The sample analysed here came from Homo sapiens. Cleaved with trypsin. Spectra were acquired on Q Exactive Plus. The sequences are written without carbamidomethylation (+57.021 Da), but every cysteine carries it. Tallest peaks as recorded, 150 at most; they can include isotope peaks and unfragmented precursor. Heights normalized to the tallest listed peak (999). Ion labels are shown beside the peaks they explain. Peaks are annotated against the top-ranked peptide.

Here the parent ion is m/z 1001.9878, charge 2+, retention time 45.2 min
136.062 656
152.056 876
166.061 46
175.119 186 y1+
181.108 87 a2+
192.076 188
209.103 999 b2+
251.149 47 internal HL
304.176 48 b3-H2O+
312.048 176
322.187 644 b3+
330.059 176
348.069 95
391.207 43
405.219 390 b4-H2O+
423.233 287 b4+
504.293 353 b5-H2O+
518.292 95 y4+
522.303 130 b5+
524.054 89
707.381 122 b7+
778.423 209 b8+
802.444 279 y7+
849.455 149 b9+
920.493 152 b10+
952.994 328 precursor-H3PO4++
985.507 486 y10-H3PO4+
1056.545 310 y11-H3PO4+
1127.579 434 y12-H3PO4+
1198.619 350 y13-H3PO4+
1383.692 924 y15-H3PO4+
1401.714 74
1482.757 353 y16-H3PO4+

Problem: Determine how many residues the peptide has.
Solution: It has 20 residues.

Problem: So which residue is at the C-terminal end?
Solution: That is arginine (R).

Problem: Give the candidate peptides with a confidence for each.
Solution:
  AHLTVGQAAAGGS(ph)GNLLTER, probability 98%